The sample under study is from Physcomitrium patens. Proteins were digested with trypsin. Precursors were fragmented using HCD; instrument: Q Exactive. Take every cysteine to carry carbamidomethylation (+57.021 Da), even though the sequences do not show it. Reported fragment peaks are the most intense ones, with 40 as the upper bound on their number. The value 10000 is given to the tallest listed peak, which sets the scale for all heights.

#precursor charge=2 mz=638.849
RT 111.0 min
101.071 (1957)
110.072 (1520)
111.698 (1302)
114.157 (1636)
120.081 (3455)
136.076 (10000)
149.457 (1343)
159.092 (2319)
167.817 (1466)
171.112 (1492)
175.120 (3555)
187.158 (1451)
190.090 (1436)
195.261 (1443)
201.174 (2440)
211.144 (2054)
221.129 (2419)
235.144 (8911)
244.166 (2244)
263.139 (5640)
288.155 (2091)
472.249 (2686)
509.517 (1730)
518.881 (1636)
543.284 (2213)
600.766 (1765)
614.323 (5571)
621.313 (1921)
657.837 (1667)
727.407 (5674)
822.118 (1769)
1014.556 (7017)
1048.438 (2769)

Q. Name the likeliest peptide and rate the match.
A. YVSSLIAAPAER (confidence 99%)

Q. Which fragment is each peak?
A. Imm-Y = 136.08; y1 = 175.12; a2 = 235.14; b2 = 263.14; SSL internal = 288.16; y4 = 472.25; y5 = 543.28; y6 = 614.32; y7 = 727.41; y10 = 1014.56

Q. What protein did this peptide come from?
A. Plastocyanin-like domain-containing protein (LOC112273318, A0A2K1IW34), residues 328 to 339.